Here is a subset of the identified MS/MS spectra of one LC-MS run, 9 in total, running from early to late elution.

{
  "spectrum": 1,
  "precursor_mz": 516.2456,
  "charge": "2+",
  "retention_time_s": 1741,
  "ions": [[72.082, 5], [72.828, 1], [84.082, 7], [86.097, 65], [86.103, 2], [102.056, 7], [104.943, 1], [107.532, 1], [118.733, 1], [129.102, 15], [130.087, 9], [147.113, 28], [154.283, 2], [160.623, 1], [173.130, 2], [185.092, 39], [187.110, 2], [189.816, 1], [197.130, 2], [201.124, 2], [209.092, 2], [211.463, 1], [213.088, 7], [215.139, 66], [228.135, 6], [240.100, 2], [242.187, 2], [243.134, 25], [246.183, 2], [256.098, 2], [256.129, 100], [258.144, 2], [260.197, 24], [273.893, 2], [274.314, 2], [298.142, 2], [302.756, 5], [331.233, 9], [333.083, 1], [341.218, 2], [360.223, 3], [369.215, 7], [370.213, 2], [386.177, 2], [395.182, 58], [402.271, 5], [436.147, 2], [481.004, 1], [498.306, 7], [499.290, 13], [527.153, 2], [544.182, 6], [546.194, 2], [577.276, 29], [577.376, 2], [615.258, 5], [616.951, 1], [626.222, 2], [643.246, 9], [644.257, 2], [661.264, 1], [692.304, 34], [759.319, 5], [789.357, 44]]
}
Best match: LEPDGC(cam)NVK, probability 0.99
Peak assignments: 147.113 = y1, 246.183 = y2, 360.223 = y3, 577.276 = y5, 692.304 = y6, 789.357 = y7, 395.182 = y7^2, 243.134 = b2, 129.102 = y1-H2O, 130.087 = y1-NH3, 386.177 = y7-H2O^2, 215.139 = a2, 185.092 = int(PD-CO), 213.088 = int(PD), 333.083 = int(DGC(cam)), 544.182 = int(PDGC(cam)N), 643.246 = int(PDGC(cam)NV), 72.082 = imm V, 84.082 = imm K-NH3, 86.097 = imm L/I, 102.056 = imm E

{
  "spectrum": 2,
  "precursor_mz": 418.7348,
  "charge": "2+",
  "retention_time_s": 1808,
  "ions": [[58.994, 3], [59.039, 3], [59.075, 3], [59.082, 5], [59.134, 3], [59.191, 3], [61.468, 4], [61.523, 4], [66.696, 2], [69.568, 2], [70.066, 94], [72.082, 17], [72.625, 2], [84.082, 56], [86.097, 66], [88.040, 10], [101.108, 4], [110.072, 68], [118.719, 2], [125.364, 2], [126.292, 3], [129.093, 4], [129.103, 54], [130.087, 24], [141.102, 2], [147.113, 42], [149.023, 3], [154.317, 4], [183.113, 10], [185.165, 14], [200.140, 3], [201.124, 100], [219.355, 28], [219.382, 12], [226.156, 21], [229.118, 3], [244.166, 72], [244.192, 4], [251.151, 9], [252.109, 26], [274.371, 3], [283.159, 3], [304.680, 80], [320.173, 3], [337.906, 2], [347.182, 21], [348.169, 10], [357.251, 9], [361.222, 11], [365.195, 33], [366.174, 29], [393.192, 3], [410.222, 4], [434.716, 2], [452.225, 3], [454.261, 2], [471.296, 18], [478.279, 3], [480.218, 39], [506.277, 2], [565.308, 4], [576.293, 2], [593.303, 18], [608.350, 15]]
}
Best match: DLHNLPK, probability 0.99
Peak assignments: 147.113 = y1, 244.166 = y2, 357.251 = y3, 471.296 = y4, 608.350 = y5, 304.680 = y5^2, 361.222 = y6^2, 229.118 = b2, 366.174 = b3, 480.218 = b4, 593.303 = b5, 129.103 = y1-H2O, 130.087 = y1-NH3, 226.156 = y2-H2O, 454.261 = y4-NH3, 348.169 = b3-H2O, 88.040 = a1, 201.124 = a2, 452.225 = a4, 565.308 = a5, 410.222 = parent-NH3^2, 251.151 = int(LH), 252.109 = int(HN), 365.195 = int(LHN), 478.279 = int(LHNL), 70.066 = imm P, 84.082 = imm K-NH3, 86.097 = imm L/I, 101.108 = imm K, 110.072 = imm H

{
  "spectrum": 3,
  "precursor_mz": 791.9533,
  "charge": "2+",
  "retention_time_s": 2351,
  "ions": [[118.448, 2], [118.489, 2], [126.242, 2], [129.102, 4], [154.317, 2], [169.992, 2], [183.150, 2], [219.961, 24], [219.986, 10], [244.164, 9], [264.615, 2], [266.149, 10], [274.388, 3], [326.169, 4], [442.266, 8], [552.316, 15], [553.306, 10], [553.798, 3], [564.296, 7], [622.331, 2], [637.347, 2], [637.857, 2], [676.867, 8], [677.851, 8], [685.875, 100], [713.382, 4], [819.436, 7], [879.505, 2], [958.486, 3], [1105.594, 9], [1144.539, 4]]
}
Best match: LVPPAPEGAAKPPNPK, probability 0.90
Peak assignments: 244.164 = y2, 552.316 = y5, 879.505 = y9, 1105.594 = y11, 553.306 = y11^2, 637.347 = y13^2, 685.875 = y14^2, 129.102 = y1-H2O, 676.867 = y14-H2O^2, 266.149 = int(PPA)

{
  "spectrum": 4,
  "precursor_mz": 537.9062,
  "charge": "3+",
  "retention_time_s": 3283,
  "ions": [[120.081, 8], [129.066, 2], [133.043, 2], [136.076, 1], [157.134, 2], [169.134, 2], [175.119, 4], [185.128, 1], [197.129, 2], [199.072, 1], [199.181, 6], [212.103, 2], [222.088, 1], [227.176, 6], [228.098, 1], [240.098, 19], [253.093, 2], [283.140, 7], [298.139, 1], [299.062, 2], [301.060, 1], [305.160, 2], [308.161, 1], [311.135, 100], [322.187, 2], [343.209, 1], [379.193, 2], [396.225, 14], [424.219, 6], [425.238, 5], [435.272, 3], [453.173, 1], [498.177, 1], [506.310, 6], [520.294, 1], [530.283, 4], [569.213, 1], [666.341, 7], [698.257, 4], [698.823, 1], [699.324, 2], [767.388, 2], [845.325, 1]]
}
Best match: NMHDAEFTC(cam)ALFR, probability 0.99
Peak assignments: 175.119 = y1, 322.187 = y2, 435.272 = y3, 506.310 = y4, 666.341 = y5, 767.388 = y6, 498.177 = b4, 569.213 = b5, 698.257 = b6, 845.325 = b7, 305.160 = y2-NH3, 120.081 = imm F, 133.043 = imm C(cam)

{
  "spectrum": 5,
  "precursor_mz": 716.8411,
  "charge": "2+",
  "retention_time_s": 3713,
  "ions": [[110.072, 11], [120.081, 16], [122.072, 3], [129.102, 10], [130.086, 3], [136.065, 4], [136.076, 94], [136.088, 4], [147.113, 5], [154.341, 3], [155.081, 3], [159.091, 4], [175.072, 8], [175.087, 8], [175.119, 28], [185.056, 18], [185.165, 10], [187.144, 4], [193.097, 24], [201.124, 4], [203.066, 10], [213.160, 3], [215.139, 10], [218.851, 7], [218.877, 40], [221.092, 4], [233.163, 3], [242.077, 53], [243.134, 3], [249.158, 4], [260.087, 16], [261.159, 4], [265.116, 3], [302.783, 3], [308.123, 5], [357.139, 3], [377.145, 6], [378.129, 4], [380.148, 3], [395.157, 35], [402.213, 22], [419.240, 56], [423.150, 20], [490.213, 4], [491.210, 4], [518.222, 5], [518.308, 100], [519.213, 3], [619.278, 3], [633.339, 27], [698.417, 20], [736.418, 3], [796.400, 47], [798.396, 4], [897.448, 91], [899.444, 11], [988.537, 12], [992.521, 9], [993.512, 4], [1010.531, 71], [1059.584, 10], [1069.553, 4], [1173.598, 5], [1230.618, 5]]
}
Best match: DSGYLTYDVPFR, probability 0.99
Peak assignments: 175.119 = y1, 419.240 = y3, 518.308 = y4, 633.339 = y5, 796.400 = y6, 897.448 = y7, 1010.531 = y8, 1173.598 = y9, 1230.618 = y10, 203.066 = b2, 260.087 = b3, 423.150 = b4, 402.213 = y3-NH3, 992.521 = y8-H2O, 993.512 = y8-NH3, 185.056 = b2-H2O, 242.077 = b3-H2O, 518.222 = b5-H2O, 619.278 = b6-H2O, 175.072 = a2, 395.157 = a4, 187.144 = int(LT-CO), 193.097 = int(GY-CO), 215.139 = int(LT), 221.092 = int(GY), 265.116 = int(TY), 308.123 = int(SGY), 380.148 = int(TYD), 120.081 = imm F, 136.076 = imm Y

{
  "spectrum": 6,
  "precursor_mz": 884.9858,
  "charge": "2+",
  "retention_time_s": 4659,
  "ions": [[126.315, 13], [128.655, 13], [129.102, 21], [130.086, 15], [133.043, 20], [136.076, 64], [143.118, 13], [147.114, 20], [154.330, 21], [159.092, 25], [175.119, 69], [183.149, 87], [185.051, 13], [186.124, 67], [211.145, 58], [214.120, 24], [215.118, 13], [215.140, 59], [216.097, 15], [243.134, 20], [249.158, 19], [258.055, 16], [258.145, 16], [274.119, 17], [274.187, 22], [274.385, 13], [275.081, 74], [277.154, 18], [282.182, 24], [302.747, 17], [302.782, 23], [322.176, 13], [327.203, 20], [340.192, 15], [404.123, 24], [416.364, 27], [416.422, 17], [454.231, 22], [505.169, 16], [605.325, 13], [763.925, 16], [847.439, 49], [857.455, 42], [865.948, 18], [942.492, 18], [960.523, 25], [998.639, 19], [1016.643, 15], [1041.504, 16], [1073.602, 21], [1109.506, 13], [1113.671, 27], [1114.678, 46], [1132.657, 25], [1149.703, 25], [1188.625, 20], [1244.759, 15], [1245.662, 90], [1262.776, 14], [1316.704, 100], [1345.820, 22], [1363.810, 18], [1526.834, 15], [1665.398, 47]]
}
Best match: ELPLAGDLILEVETEK, probability 0.99
Peak assignments: 147.114 = y1, 605.325 = y5, 847.439 = y7, 960.523 = y8, 1073.602 = y9, 1188.625 = y10, 1245.662 = y11, 1316.704 = y12, 1526.834 = y14, 763.925 = y14^2, 243.134 = b2, 340.192 = b3, 129.102 = y1-H2O, 130.086 = y1-NH3, 258.145 = y2-H2O, 322.176 = b3-H2O, 215.140 = a2, 282.182 = int(PLA), 454.231 = int(PLAGD)

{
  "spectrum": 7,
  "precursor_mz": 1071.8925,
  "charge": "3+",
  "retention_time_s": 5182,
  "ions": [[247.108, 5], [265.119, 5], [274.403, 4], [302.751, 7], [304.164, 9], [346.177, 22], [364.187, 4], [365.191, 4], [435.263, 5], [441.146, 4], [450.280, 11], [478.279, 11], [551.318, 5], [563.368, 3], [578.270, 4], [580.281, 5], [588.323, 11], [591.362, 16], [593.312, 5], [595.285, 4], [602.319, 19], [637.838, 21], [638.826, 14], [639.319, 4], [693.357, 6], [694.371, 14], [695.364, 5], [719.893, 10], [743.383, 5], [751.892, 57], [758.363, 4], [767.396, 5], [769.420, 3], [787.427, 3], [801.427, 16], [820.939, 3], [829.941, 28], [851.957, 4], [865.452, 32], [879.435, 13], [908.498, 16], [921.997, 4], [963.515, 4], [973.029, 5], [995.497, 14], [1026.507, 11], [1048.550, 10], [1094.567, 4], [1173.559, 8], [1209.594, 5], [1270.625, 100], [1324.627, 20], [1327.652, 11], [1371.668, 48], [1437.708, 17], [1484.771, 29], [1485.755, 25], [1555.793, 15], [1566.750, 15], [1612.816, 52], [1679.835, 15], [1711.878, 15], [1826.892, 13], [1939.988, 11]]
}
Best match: ILNHIM(ox)AVGTHALDVGALTPFFWLFEER, probability 0.99
Peak assignments: 304.164 = y2, 580.281 = y4, 693.357 = y5, 879.435 = y6, 1026.507 = y7, 1173.559 = y8, 1270.625 = y9, 1371.668 = y10, 1484.771 = y11, 1555.793 = y12, 1612.816 = y13, 1711.878 = y14, 1826.892 = y15, 1939.988 = y16, 478.279 = b4, 591.362 = b5, 908.498 = b8, 602.319 = b11^2, 637.838 = b12^2, 694.371 = b13^2, 751.892 = b14^2, 801.427 = b15^2, 829.941 = b16^2, 865.452 = b17^2, 921.997 = b18^2, 1094.567 = b21^2, 1048.550 = b10-H2O, 593.312 = b11-H2O^2, 1485.755 = b14-NH3, 743.383 = b14-NH3^2, 820.939 = b16-H2O^2, 963.515 = b19-H2O^2, 450.280 = a4, 563.368 = a5, 346.177 = int(TPF), 365.191 = int(LNH)
Apparently also in the isolation window: YTVVLELDDVVETDAGLYK (2+), giving 265.119 = b2, 364.187 = b3, 551.318 = y5, 767.396 = y7, 1209.594 = y11, 1324.627 = y12, 1437.708 = y13, 1566.750 = y14, 1679.835 = y15

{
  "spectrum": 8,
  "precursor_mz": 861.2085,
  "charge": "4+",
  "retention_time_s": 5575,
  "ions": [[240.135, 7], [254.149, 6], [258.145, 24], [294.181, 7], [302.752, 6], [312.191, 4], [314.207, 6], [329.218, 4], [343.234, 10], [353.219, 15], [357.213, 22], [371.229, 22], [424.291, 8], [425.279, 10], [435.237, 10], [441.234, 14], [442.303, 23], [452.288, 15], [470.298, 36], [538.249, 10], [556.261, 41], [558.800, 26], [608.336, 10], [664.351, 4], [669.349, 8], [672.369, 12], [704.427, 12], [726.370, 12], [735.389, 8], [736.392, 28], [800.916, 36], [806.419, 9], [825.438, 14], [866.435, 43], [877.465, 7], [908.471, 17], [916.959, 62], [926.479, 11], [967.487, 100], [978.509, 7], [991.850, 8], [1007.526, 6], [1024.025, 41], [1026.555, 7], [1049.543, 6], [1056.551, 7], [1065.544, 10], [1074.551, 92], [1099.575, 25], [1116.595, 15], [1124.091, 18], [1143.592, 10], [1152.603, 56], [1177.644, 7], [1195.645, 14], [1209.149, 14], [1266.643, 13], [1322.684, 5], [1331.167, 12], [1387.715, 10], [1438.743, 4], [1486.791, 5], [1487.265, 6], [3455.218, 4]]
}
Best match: VLTGVPTLEDLGVTLTTMEQQVPWELRPYR, probability 0.99
Peak assignments: 435.237 = y3, 704.427 = y5, 1116.595 = y8, 558.800 = y8^2, 608.336 = y9^2, 672.369 = y10^2, 736.392 = y11^2, 800.916 = y12^2, 866.435 = y13^2, 916.959 = y14^2, 967.487 = y15^2, 1024.025 = y16^2, 1074.551 = y17^2, 1124.091 = y18^2, 1152.603 = y19^2, 1209.149 = y20^2, 806.419 = y20^3, 1266.643 = y21^2, 1331.167 = y22^2, 1387.715 = y23^2, 1486.791 = y25^2, 314.207 = b3, 371.229 = b4, 470.298 = b5, 1195.645 = b12, 1099.575 = y8-NH3, 1065.544 = y17-H2O^2, 1143.592 = y19-H2O^2, 1322.684 = y22-NH3^2, 353.219 = b4-H2O, 452.288 = b5-H2O, 1007.526 = b10-H2O, 1177.644 = b12-H2O, 343.234 = a4, 442.303 = a5, 240.135 = int(TGV-H2O), 254.149 = int(GVP), 258.145 = int(TGV), 294.181 = int(PTL-H2O), 312.191 = int(PTL), 441.234 = int(PTLE), 556.261 = int(PTLED), 669.349 = int(PTLEDL)

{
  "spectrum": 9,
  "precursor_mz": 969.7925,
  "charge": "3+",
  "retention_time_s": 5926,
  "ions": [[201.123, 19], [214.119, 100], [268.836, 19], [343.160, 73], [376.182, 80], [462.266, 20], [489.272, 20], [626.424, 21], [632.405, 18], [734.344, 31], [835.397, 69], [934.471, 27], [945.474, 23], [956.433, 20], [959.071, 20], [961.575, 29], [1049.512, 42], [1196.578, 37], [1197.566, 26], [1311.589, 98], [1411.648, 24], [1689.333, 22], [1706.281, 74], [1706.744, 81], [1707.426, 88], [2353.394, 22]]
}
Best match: NVEVSDLTTYFDLVDFDVTNMLNDK, probability 0.90
Peak assignments: 376.182 = y3, 489.272 = y4, 734.344 = y6, 835.397 = y7, 934.471 = y8, 1049.512 = y9, 1196.578 = y10, 1311.589 = y11, 214.119 = b2, 343.160 = b3, 201.123 = int(VT)

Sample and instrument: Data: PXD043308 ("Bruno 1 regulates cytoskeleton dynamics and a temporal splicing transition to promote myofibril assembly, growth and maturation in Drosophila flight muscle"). Species of origin: Drosophila melanogaster. Recorded for this sample: material: flight muscle. The peptides come from proteins digested with trypsin. Which instrument and fragmentation? Q Exactive HF and HCD.